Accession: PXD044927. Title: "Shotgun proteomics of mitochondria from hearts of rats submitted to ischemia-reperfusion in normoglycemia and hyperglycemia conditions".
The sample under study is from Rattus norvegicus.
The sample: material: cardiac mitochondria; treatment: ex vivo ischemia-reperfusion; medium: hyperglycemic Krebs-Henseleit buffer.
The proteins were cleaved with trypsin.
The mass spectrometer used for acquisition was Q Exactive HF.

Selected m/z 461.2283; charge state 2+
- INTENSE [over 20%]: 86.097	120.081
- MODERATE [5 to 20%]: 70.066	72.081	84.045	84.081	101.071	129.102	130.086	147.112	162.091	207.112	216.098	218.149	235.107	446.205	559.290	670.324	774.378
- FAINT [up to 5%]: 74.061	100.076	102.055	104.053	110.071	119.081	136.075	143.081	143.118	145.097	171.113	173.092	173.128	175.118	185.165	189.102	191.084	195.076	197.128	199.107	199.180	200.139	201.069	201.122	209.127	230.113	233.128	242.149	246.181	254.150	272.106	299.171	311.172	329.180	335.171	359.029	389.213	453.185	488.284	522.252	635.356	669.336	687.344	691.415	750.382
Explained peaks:
147.112 → y1
218.149 → y2
446.205 → y3
559.290 → y4
687.344 → y5
774.378 → y6
235.107 → b2
129.102 → y1-H2O
130.086 → y1-NH3
200.139 → y2-H2O
201.122 → y2-NH3
670.324 → y5-NH3
207.112 → a2
335.171 → a3
216.098 → internal SQ
242.149 → internal QI
311.172 → internal SQI-H2O
329.180 → internal SQI
84.045 → immonium Q-NH3
84.081 → immonium K-NH3
86.097 → immonium L/I
101.071 → immonium Q
120.081 → immonium F
Sequences that fit:
#1 FSQIC[Nethylmaleimide]AK (near certain, 99%)
Mods: N-ethylmaleimide on C5 | Molecular formula: C41H64N10O12S | Monoisotopic mass: 920.4426 Da | Error: -0.6 ppm | Backbone bonds with an ion: 6 of 6 | Neutral mass: 920.442 Da | Residues whose order the peaks leave open: none